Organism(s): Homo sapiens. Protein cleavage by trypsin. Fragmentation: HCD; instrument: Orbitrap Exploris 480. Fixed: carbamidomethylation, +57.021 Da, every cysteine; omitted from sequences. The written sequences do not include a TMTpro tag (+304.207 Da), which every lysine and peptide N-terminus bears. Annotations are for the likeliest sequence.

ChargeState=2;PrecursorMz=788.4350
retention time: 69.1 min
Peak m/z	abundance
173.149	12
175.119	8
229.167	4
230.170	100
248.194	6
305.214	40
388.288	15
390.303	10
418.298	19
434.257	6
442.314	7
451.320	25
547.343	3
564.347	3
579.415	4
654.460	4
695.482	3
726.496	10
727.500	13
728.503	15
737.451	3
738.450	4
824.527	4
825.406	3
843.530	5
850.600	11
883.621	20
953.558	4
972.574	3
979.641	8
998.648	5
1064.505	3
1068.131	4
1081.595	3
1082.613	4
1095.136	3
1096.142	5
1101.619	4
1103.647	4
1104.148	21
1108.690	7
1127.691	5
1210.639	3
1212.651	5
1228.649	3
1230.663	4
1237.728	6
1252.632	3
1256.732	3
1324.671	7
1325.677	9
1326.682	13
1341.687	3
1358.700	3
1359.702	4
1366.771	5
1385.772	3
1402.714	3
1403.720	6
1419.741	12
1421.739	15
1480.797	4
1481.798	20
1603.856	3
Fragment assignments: tag ion 305.214, y1 451.320, b5 825.406
Shortlist:
#1 SGFNDNSVK: 0.90
Modifications: only the fixed ones
Formula: C56[13C]14H112N14[15N]4O22
Calculated monoisotopic mass: 1574.8550 Da
Mass error: +0.3 ppm
Intensity explained: 12%
Backbone bonds with an ion: 2 of 8
Source protein: 5'-3' exoribonuclease 1 (XRN1, Q8IZH2)
Precursor neutral mass: 1574.855 Da
Further peaks fit a co-eluting peptide: LKEEEEDKK [z=3] - b2 850.600, y2 883.621, b3 979.641, y3 998.648, b4 1108.690, y4 1127.691, b5 1237.728, y5 1256.732, b6 1366.771, y6 1385.772, b7 1481.798